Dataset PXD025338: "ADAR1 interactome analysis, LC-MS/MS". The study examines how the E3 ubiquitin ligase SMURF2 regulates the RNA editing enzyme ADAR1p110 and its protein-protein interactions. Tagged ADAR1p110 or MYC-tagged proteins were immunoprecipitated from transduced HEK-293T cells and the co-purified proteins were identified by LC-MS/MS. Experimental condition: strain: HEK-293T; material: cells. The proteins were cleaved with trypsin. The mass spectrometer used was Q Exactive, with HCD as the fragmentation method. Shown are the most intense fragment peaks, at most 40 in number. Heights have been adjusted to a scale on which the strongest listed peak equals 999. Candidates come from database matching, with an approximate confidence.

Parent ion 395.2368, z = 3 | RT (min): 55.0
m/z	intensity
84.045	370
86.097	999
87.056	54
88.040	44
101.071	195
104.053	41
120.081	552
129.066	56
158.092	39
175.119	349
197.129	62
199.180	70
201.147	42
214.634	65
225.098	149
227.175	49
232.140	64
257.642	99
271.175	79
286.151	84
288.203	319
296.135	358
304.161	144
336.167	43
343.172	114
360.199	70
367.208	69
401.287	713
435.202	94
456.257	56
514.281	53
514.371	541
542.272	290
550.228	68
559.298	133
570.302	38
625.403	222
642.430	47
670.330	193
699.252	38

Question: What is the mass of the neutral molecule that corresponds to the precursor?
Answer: Result 1182.689 Da; calc: (m/z − 1.00728) × 3.

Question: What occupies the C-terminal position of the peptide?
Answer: R, arginine.

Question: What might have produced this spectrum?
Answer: SHAVFQIILR
Confidence: 0.99

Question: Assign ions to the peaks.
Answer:
175.119,y1
288.203,y2
401.287,y3
201.147,y3++
514.371,y4
642.430,y5
225.098,b2
296.135,b3
542.272,b5
670.330,b6
158.092,y1-NH3
271.175,y2-NH3
625.403,y5-NH3
199.180,int(II-CO)
227.175,int(II)
84.045,Imm-Q-NH3
86.097,Imm-L/I
101.071,Imm-Q
120.081,Imm-F

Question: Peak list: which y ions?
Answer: y1, y2, y3, y4 and y5.

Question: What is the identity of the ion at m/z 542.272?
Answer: m/z 542.272 is labelled b5, which refers to the first 5 residues (SHAVF), charge 1+.